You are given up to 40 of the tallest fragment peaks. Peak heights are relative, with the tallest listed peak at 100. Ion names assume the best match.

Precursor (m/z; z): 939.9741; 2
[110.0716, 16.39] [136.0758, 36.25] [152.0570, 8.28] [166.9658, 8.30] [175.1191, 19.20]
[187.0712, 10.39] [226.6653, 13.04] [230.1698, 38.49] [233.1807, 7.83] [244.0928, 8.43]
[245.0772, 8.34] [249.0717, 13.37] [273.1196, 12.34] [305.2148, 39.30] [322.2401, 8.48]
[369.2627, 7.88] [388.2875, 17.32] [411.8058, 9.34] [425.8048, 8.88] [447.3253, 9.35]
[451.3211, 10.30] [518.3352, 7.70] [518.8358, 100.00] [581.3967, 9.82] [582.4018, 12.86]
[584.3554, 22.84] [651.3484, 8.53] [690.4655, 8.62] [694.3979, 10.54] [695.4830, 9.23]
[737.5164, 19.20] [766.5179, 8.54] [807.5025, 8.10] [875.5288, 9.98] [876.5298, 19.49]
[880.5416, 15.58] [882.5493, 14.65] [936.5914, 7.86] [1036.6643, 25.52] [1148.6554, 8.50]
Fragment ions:
249.0717: y2
737.5164: b1
1036.6643: b4
694.3979: b7(2+)
136.0758: imm. Y
305.2148: cleaved tag
Proposed sequence: [TMTpro]-K[TMTpro]LADMYGGGEDD
Certainty: 0.90
Modified residues: a TMTpro tag on the N-terminus and a TMTpro tag on K1
Molecular formula: C68[13C]14H129N15[15N]4O28S
Calculated monoisotopic mass: 1877.9326 Da
Mass error: +0.5 ppm
Bond coverage: 4 of 11
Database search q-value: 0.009

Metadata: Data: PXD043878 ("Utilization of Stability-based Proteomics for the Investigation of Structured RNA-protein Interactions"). The sample is from Homo sapiens. The sample: strain: LNCaP; material: nuclear lysate. Protein digestion was performed with trypsin. Data were collected with HCD fragmentation on Orbitrap Exploris 480.